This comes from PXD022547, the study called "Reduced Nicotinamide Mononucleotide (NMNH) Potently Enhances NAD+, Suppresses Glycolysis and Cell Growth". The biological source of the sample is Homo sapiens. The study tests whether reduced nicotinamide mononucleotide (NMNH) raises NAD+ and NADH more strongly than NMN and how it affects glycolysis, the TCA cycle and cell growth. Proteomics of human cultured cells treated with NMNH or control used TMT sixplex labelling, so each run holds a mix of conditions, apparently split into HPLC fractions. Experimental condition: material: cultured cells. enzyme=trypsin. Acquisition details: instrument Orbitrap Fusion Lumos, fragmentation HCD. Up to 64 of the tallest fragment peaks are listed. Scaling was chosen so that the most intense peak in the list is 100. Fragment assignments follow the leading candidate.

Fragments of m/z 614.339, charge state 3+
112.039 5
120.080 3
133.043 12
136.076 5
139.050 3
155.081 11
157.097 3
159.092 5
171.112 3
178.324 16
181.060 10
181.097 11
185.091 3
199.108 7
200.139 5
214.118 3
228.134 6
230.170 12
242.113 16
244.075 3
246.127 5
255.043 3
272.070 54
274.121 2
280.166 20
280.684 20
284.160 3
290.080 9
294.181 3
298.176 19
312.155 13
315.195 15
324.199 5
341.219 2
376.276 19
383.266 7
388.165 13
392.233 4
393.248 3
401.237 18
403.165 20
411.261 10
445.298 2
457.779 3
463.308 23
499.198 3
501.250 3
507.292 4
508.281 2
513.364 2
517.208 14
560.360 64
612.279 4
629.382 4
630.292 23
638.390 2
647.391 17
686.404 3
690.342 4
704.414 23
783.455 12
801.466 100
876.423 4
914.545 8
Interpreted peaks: y1 +K(tmt) at 376.276; y2 +S at 463.308; y3 +P at 560.360; y3(2+) at 280.684; y4 +S at 647.391; y4(2+) at 324.199; y5 +G at 704.414; y6 +P at 801.466; y6(2+) at 401.237; y7 +L at 914.545; y7(2+) at 457.779; b2 +(ac)-SC(cam) at 290.080; b3 +I at 403.165; b4 +N at 517.208; b5 +L at 630.292; y2-H2O at 445.298; y4-H2O at 629.382; y4-H2O(2+) at 315.195; y5-H2O at 686.404; y6-H2O at 783.455; y6-H2O(2+) at 392.233; b2-H2O at 272.070; b4-H2O at 499.198; b5-H2O at 612.279; internal-PG at 155.081; internal-SP-CO at 157.097; internal-PT-CO at 171.112; internal-PT-H2O at 181.097; internal-SP at 185.091; internal-PT at 199.108; internal-IN-CO at 200.139; internal-IN at 228.134; internal-PGS at 242.113; internal-C(cam)I-CO at 246.127; internal-C(cam)I at 274.121; internal-PTV-H2O at 280.166; internal-PTV at 298.176; internal-INL at 341.219; internal-C(cam)IN at 388.165; internal-LPTV at 411.261; internal-C(cam)INL at 501.250; immonium C(cam) at 133.043; cleaved tag at 230.170
Interpretation: (ac)-SC(cam)INLPTVLPGSPSK(tmt) (prob. 99%)
Mods: acetylation on the N-terminus, carbamidomethylation on C2 and a TMT 6/10/11-plex tag on K15; Calculated mass: 1839.9967 Da; Explained intensity: 86%; Bonds covered: 11 of 14; From protein: Thymidine kinase, cytosolic (TK1, P04183); Species: Homo sapiens; Observed mass: 1839.995 Da; Residues the ladder does not order: S1-C2, P6-V8